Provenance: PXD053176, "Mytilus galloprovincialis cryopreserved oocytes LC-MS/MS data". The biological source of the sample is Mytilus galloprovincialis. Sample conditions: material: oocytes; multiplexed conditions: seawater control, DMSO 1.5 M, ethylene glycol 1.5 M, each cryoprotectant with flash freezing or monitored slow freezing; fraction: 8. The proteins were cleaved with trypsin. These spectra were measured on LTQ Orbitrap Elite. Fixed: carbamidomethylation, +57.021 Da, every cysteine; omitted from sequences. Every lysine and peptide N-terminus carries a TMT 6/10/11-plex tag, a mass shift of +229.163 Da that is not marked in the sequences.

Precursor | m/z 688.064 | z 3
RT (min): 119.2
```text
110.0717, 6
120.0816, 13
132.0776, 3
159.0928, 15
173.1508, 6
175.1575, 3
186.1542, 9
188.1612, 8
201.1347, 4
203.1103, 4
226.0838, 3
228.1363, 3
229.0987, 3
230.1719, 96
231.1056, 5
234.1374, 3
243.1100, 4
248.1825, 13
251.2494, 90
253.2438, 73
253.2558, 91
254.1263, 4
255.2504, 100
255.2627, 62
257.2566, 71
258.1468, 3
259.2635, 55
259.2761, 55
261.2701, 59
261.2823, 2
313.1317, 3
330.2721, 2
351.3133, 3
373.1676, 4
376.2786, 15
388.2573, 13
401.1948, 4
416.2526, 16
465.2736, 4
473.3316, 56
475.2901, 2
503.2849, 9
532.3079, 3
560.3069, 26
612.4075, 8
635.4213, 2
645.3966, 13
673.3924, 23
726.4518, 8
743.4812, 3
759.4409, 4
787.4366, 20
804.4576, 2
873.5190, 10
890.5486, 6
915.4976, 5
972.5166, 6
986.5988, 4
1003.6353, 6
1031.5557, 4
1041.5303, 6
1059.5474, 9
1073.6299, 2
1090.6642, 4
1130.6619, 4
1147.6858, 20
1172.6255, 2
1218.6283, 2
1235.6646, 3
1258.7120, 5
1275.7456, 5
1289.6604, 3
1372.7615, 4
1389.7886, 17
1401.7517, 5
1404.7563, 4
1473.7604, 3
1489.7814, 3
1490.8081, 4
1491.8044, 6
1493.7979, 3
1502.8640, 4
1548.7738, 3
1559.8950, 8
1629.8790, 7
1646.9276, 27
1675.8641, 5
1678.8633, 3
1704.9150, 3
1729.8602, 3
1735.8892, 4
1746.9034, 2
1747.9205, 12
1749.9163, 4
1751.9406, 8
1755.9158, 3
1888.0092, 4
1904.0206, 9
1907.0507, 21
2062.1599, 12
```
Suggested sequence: WSGLNQGSLFNRPK
How sure: secure, 99%
PTMs: only the fixed ones; Elemental formula: C88[13C]8H150N24[15N]2O24; Bond coverage: 12 of 13; Protein match: Renin receptor (MGAL_10B083574, A0A8B6E7H1); Residues: 217-230; Measured neutral mass: 2061.170 Da
Identified fragments: 230.1719 = intact tag, 473.3316 = y2, 1646.9276 = y13, 560.3069 = b3, 673.3924 = b4, 787.4366 = b5, 1147.6858 = y8, 1389.7886 = y10, 416.2526 = b1, 376.2786 = y1, 159.0928 = immonium W, 388.2573 = a1, 645.3966 = a4, 120.0816 = immonium F, 873.5190 = y5-NH3, 503.2849 = b2, 1059.5474 = b8, 726.4518 = y4-NH3, 1559.8950 = y12, 612.4075 = y3-NH3, 972.5166 = b7, 890.5486 = y5, 1003.6353 = y6, 1041.5303 = b8-H2O, 1275.7456 = y9, 1258.7120 = y9-NH3, 915.4976 = b6, 1130.6619 = y8-NH3, 1502.8640 = y11, 1372.7615 = y10-NH3, 1090.6642 = y7, 1031.5557 = a8, 986.5988 = y6-NH3, 759.4409 = a5, 743.4812 = y4, 258.1468 = SGL internal, 532.3079 = a3, 475.2901 = a2, 1172.6255 = b9, 1073.6299 = y7-NH3